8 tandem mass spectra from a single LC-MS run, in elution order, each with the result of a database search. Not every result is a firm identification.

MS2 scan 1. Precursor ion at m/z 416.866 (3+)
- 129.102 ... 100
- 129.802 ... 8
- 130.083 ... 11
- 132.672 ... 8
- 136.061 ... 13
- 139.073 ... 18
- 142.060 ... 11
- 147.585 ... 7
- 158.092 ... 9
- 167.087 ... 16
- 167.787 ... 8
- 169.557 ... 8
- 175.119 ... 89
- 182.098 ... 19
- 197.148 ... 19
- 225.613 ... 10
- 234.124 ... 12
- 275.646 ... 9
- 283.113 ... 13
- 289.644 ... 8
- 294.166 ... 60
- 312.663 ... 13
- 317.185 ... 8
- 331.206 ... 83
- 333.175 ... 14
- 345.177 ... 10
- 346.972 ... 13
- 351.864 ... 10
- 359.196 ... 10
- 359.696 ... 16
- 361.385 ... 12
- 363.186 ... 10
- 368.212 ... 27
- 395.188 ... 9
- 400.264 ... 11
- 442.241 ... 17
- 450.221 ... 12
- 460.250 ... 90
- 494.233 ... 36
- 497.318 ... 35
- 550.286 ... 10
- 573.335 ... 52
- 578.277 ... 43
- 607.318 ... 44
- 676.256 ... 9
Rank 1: RHS(ph)SQIEGVR, probability 85%; RHSS(ph)QIEGVR, probability 10%
Calculated mass: 1247.5772 Da; Matched intensity: 51%; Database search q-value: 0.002
Assignments, taking the likeliest candidate: 139.073 = b2-NH3^2, 147.585 = b2^2, 158.092 = y1-NH3, 175.119 = y1, 182.098 = b3-H3PO4^2, 225.613 = b4-H3PO4^2, 289.644 = b5-H3PO4^2, 294.166 = b2, 331.206 = y3, 363.186 = b3-H3PO4, 442.241 = y4-H2O, 450.221 = b4-H3PO4, 460.250 = y4, 573.335 = y5, 578.277 = b5-H3PO4, 676.256 = b5

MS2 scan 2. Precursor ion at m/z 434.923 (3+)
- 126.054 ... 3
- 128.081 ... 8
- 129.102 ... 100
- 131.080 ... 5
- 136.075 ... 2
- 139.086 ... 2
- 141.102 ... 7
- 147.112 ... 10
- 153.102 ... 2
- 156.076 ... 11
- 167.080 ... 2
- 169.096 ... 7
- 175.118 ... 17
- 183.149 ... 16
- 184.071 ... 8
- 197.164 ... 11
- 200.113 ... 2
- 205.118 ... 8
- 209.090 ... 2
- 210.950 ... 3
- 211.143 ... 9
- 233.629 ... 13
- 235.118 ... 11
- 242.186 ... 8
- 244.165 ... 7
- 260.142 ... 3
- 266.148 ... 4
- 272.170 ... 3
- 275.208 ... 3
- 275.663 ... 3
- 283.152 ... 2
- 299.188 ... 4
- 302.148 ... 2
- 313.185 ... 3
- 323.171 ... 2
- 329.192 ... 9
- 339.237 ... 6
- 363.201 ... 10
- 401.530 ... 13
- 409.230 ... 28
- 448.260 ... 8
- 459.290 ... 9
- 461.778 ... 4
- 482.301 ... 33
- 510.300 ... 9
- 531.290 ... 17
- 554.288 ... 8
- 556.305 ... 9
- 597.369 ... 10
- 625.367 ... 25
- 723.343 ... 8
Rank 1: KIPLKPS(ph)PSKK, probability 98%
Calculated mass: 1301.7472 Da; Matched intensity: 44%; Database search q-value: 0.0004
Assignments: 129.102 = y1-H2O, 147.112 = y1, 242.186 = b2, 275.208 = y2, 313.185 = y6-H3PO4^2, 339.237 = b3, 459.290 = y4, 482.301 = y9-H3PO4^2, 531.290 = y9^2, 625.367 = y6-H3PO4, 723.343 = y6

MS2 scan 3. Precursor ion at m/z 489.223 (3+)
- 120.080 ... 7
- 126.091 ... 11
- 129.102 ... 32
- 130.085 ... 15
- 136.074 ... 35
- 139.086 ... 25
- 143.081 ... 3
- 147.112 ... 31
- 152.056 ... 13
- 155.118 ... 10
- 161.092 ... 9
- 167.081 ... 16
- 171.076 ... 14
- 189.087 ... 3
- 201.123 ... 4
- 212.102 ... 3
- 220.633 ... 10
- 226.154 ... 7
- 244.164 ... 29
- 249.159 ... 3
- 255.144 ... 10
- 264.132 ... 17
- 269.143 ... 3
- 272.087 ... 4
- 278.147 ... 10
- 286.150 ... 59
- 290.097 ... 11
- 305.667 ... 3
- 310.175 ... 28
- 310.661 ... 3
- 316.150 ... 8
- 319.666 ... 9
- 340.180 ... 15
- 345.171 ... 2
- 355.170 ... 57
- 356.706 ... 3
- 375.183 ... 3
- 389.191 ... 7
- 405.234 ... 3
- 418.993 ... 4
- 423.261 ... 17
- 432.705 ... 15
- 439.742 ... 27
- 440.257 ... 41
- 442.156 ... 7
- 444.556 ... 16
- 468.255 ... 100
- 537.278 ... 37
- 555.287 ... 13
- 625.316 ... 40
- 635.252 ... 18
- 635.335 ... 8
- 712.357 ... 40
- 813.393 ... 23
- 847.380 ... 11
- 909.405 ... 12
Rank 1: RES(ph)LSTSSDLYK, probability 98%
Calculated mass: 1464.6498 Da; Matched intensity: 59%; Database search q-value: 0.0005
Assignments: 129.102 = y1-H2O, 130.085 = y1-NH3, 136.074 = Imm-Y, 147.112 = y1, 161.092 = internal ST-CO, 171.076 = internal ST-H2O, 189.087 = internal ST, 201.123 = internal LS, 272.087 = internal SSD-H2O, 278.147 = b5-H3PO4^2, 286.150 = b2, 290.097 = internal SSD, 310.175 = y2, 316.150 = internal SDL, 355.170 = b3-H3PO4, 423.261 = y3, 468.255 = b4-H3PO4, 555.287 = b5-H3PO4, 625.316 = y5, 635.252 = b5-H2O, 712.357 = y6, 813.393 = y7

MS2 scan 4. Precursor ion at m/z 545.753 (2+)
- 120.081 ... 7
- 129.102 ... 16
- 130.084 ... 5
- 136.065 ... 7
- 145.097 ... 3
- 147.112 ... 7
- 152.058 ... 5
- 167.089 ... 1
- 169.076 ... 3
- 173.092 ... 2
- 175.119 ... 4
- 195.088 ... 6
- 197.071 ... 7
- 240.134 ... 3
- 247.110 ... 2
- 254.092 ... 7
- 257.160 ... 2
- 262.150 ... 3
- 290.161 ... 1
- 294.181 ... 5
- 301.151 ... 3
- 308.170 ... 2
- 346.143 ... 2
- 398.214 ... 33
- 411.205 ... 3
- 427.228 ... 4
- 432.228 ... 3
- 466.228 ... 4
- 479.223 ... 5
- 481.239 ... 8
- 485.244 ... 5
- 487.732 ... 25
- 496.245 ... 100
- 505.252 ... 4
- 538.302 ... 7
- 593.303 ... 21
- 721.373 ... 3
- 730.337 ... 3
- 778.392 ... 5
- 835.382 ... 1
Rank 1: KQS(ph)EPFFK, probability 90%
Calculated mass: 1089.4896 Da; Matched intensity: 15%; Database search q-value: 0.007
Assignments: 120.081 = Imm-F, 129.102 = y1-H2O, 130.084 = y1-NH3, 147.112 = y1, 240.134 = b2-NH3, 257.160 = b2, 294.181 = y2, 538.302 = y4

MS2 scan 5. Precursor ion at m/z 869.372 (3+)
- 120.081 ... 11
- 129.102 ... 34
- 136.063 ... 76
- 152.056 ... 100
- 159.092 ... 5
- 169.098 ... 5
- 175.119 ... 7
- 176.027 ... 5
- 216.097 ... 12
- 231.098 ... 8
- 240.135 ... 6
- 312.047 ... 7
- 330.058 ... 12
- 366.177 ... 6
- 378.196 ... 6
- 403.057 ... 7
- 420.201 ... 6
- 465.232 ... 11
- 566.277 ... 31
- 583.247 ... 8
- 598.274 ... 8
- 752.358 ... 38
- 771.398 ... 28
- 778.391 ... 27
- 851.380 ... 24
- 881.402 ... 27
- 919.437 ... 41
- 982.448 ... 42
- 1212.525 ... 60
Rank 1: VEHNQS(ph)YSQAGITETEWTSGSSK, probability 40%; VEHNQSYS(ph)QAGITETEWTSGSSK, probability 35%; VEHNQSY(ph)SQAGITETEWTSGSSK, probability 10%
Assignments, taking the likeliest candidate: 129.102 = y1-H2O, 159.092 = Imm-W, 366.177 = b3, 378.196 = y4, 465.232 = y5, 566.277 = y6, 752.358 = y7, 881.402 = y8, 982.448 = y9, 1212.525 = y11

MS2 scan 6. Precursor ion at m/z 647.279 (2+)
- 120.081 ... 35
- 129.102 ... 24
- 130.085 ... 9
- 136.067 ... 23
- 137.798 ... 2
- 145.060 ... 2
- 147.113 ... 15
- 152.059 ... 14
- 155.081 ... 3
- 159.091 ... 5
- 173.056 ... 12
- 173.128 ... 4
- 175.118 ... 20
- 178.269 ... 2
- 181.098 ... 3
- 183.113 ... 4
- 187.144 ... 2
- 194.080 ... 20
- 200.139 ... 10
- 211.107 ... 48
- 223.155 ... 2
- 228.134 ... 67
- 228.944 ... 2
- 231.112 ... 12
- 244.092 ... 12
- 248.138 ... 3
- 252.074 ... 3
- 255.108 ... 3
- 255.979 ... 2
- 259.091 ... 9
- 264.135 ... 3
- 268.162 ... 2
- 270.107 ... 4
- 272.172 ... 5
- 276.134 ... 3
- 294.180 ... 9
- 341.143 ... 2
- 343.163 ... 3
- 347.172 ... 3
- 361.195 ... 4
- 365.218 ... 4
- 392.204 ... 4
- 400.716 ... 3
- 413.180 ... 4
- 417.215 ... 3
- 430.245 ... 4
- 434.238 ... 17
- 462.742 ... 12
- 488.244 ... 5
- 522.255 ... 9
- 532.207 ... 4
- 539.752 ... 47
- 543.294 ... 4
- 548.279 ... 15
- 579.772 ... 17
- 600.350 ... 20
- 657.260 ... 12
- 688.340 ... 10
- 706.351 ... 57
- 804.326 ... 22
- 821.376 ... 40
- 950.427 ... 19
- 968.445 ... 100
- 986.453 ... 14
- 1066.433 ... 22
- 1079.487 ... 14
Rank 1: VQFDGTNS(ph)AFK, probability 99%
Calculated mass: 1292.5438 Da; Matched intensity: 55%; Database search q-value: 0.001
Assignments: 120.081 = Imm-F, 129.102 = y1-H2O, 130.085 = y1-NH3, 145.060 = internal DG-CO, 147.113 = y1, 173.056 = internal DG, 200.139 = a2, 211.107 = b2-NH3, 228.134 = b2, 248.138 = internal QF-CO, 276.134 = internal QF, 294.180 = y2, 365.218 = y3, 434.238 = y4-H3PO4, 548.279 = y5-H3PO4, 706.351 = y7-H3PO4, 804.326 = y7, 821.376 = y8-H3PO4, 968.445 = y9-H3PO4

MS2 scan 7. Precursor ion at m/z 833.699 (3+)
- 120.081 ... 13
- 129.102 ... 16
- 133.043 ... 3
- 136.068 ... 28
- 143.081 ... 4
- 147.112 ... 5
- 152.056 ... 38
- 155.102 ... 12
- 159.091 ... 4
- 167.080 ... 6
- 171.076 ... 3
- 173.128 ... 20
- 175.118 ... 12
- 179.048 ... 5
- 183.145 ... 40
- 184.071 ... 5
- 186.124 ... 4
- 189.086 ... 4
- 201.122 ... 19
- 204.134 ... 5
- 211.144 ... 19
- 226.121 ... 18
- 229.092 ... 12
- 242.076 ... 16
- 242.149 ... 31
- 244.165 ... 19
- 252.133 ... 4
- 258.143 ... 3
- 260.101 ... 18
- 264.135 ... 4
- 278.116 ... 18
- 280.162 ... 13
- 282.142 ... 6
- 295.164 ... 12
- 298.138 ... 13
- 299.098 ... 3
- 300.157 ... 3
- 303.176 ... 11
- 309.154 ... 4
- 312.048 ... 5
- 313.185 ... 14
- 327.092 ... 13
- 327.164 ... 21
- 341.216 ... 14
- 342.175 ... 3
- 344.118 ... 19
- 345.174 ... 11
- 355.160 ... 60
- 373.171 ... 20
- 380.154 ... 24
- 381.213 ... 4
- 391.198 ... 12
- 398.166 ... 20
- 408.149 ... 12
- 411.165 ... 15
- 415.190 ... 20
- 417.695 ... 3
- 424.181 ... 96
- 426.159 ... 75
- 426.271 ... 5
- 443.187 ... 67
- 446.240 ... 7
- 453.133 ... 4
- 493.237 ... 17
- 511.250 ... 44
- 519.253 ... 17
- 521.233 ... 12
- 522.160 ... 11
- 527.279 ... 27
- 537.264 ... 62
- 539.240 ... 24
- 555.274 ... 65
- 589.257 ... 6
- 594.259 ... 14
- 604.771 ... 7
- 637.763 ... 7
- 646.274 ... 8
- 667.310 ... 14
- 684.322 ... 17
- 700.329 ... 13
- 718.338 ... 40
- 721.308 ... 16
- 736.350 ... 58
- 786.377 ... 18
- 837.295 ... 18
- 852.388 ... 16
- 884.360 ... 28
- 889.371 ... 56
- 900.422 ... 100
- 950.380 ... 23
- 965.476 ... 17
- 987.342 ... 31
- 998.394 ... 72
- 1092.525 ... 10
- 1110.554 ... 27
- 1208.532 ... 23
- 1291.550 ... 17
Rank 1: TSS(ph)AC(cam)HILINNPINAC(cam)ELS(ph)PK, probability 80%; T(ph)SSAC(cam)HILINNPINAC(cam)ELS(ph)PK, probability 10%; TS(ph)SAC(cam)HILINNPINAC(cam)ELS(ph)PK, probability 10%
Assignments, taking the likeliest candidate: 129.102 = y1-H2O, 133.043 = Imm-C(cam), 147.112 = y1, 171.076 = b2-H2O, 189.086 = b2, 244.165 = y2, 313.185 = y3-H3PO4, 341.216 = internal LIN, 342.175 = internal INN, 398.166 = y6-H2O^2, 411.165 = y3, 426.271 = y4-H3PO4, 589.257 = b10^2, 604.771 = y10^2, 637.763 = b11-NH3^2, 646.274 = b11^2, 786.377 = y7-H3PO4, 837.295 = b7, 852.388 = b8-H3PO4, 884.360 = y7, 900.422 = y8-H3PO4, 950.380 = b8, 965.476 = b9-H3PO4, 998.394 = y8, 1110.554 = y10-H3PO4, 1208.532 = y10, 1291.550 = b11

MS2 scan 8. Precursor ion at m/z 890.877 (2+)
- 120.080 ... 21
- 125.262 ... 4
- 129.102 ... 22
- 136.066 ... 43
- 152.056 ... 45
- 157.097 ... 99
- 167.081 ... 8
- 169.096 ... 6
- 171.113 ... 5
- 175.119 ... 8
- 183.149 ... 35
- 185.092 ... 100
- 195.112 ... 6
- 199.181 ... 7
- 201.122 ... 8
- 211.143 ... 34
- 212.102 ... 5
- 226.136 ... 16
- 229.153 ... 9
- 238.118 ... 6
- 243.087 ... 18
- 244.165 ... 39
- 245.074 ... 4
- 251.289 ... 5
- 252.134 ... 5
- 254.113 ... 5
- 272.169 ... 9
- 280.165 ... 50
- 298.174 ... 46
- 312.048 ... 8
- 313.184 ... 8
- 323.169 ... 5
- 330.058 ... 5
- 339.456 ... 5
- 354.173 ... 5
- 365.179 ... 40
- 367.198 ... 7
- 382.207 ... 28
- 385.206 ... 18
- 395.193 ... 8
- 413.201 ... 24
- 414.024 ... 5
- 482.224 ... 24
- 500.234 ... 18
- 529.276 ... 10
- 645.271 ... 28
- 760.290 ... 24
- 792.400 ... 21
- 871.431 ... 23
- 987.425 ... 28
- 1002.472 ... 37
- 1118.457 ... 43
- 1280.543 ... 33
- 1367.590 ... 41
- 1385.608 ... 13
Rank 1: SPLSDYMNLDFSS(ph)PK, probability 95%
Calculated mass: 1779.7427 Da; Matched intensity: 57%
Assignments: 120.080 = Imm-F, 129.102 = y1-H2O, 157.097 = a2, 167.081 = b2-H2O, 183.149 = internal PL-CO, 185.092 = b2, 201.122 = internal LS, 211.143 = internal PL, 244.165 = y2, 280.165 = b3-H2O, 298.174 = b3, 313.184 = y3-H3PO4, 367.198 = b4-H2O, 385.206 = b4, 413.201 = internal PLSD, 482.224 = b5-H2O, 500.234 = b5, 760.290 = y6, 987.425 = y8, 1118.457 = y9, 1385.608 = y12-H3PO4

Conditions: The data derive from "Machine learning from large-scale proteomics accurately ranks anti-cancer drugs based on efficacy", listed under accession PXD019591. The sample is from Homo sapiens. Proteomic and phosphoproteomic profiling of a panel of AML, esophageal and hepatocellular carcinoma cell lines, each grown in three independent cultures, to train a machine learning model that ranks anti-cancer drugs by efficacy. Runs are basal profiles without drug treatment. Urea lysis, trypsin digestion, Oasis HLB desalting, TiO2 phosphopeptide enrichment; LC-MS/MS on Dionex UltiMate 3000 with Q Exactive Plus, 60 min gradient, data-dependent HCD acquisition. Experimental condition: material: cancer cell line. Digested with trypsin. Instrument | Q Exactive Plus.